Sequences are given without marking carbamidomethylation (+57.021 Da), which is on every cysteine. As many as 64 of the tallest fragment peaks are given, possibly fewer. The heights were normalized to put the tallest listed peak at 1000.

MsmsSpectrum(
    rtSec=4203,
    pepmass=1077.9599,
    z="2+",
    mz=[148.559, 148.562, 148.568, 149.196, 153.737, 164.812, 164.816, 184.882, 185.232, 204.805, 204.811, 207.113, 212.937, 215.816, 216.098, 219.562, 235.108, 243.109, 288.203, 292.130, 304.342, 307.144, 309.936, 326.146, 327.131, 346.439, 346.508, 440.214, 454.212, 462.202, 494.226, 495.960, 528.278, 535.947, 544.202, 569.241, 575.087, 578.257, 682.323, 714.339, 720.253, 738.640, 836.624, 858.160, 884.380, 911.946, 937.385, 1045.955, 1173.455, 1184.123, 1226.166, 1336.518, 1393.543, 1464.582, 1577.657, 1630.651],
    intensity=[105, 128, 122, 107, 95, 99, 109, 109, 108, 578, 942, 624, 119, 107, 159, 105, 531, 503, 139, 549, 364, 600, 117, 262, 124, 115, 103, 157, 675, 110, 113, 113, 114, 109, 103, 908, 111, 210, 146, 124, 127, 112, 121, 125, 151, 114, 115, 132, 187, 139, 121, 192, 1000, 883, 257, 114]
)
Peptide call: AYQNTLAGYCESDIDFCK
Match confidence: 99%
Modified residues: only the fixed ones
Calculated monoisotopic mass: 2153.9034 Da
Intensity explained: 54%
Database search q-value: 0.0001
Observed mass: 2153.905 Da
Annotation: 207.113 a2 | 216.098 internal NT | 235.108 b2 | 243.109 internal QN | 292.130 internal YQ | 307.144 y2 | 454.212 y3 | 569.241 y4 | 578.257 b5 | 682.323 y5 | 884.380 y7 | 1173.455 y9 | 1336.518 y10 | 1393.543 y11 | 1464.582 y12 | 1577.657 y13

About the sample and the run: Enzymatic digestion was performed using trypsin. Spectra were acquired on Q Exactive.